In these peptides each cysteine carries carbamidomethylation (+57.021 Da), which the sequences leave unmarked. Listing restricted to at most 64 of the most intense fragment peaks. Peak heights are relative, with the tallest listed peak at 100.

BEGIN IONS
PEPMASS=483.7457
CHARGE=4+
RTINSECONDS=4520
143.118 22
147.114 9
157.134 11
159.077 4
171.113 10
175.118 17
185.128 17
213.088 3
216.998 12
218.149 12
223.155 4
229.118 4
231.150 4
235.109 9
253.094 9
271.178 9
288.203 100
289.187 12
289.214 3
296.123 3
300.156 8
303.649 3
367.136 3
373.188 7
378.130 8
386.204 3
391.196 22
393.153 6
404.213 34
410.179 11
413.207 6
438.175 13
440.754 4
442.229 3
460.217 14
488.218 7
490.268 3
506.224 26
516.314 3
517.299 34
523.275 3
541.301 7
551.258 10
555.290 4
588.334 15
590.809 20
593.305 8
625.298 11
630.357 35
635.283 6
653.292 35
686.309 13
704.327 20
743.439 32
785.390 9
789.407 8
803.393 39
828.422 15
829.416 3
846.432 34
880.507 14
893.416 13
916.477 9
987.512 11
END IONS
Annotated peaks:
y(2)	288.20
b(5)	653.29
y(5)	630.36
y(6)	743.44
b(4)	506.22
internal VA-CO	143.12
b(3)	391.20
y(10)++	590.81
y(1)	175.12
y(7)	880.51
b(8)-H2O++	460.22
internal ANDH	438.18
a(5)	625.30
internal VA	171.11
y(2)-NH3	271.18
internal DH	253.09
internal FDD	378.13
b(3)-H2O	373.19
b(4)-H2O	488.22
b(5)-H2O	635.28
y(9)++	555.29
y(7)++	440.75
internal LD	229.12
y(3)-NH3	386.20
internal NDH	367.14
y(4)	516.31
What it could be:
- KFDDFVANDHINLDLR | confident
Formula: C86H130N24O27; Mass error: -0.0 ppm; Share of listed intensity explained: 50%; Bond coverage: 11 of 15; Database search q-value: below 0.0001; Species: Streptococcus mutans; Precursor neutral mass: 1930.954 Da
Probably mixed in: DFKPDTVIAVGGGSALDAAK (4+), giving y(1) 147.11, y(2) 218.15, y(3) 289.19, y(4) 404.21, y(5) 517.30, y(6) 588.33, b(6) 704.33, y(9) 789.41, b(7) 803.39, y(10) 846.43, b(8) 916.48, b(9) 987.51

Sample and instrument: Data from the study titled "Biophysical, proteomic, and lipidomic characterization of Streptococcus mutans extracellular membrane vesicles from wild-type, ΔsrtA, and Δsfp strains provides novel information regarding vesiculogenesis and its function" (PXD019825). Organism: Streptococcus mutans serotype C. Sample details: material: cytoplasmic membrane; medium: Terleckyj defined medium; genotype: sfp deletion. The sample was digested using trypsin. Instrument of acquisition: Q Exactive HF.